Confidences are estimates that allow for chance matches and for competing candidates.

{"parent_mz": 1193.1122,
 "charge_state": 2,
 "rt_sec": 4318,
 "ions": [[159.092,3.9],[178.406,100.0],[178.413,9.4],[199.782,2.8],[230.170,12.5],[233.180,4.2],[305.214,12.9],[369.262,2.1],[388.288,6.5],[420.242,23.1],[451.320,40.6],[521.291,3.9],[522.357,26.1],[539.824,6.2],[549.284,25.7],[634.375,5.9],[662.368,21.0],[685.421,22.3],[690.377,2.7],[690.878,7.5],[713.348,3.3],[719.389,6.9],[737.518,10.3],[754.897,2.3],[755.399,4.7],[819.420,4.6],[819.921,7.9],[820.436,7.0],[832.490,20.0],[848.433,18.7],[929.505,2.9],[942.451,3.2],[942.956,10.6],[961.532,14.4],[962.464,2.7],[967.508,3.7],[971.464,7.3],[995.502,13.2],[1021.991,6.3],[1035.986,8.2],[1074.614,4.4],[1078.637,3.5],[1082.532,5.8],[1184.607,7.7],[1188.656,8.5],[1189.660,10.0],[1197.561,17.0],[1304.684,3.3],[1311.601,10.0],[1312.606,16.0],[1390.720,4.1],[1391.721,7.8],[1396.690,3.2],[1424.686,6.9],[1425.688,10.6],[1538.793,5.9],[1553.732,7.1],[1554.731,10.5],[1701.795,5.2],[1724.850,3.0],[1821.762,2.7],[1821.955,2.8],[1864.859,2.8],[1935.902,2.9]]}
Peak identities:
| m/z | ion |
|---|---|
| 305.214 | whole tag |
| 420.242 | b1 |
| 451.320 | y1 |
| 521.291 | a2 |
| 522.357 | y2 |
| 549.284 | b2 |
| 634.375 | a3 |
| 662.368 | b3 |
| 685.421 | y3 |
| 719.389 | b4 |
| 820.436 | a5 |
| 832.490 | y4 |
| 848.433 | b5 |
| 961.532 | y5 |
| 967.508 | a6 |
| 995.502 | b6 |
| 1074.614 | y6 |
| 1082.532 | b7 |
| 1184.607 | parent-NH3²⁺ |
| 1188.656 | y7 |
| 1189.660 | y7 13C |
| 1197.561 | b8 |
| 1311.601 | b9 |
| 1312.606 | b9 13C |
| 1390.720 | y9 |
| 1396.690 | a10 |
| 1424.686 | b10 |
| 1425.688 | b10 13C |
| 1553.732 | b11 |
| 1554.731 | b11 13C |
Suggested sequence: [+304.2071]-DEIGEFSDNIEFYAK[+304.2071]
Posterior probability: 99%
Chemical formula: C96[13C]14H163N19[15N]4O35
Monoisotopic mass: 2384.2033 Da
Explained intensity: 59%
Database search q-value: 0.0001
Species: Homo sapiens
Neutral mass: 2384.210 Da

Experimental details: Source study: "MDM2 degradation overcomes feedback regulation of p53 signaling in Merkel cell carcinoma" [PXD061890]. In terms of species, the sample is from Homo sapiens. Protein digestion was performed with trypsin. Note that the data were acquired on Orbitrap Fusion Lumos with HCD fragmentation.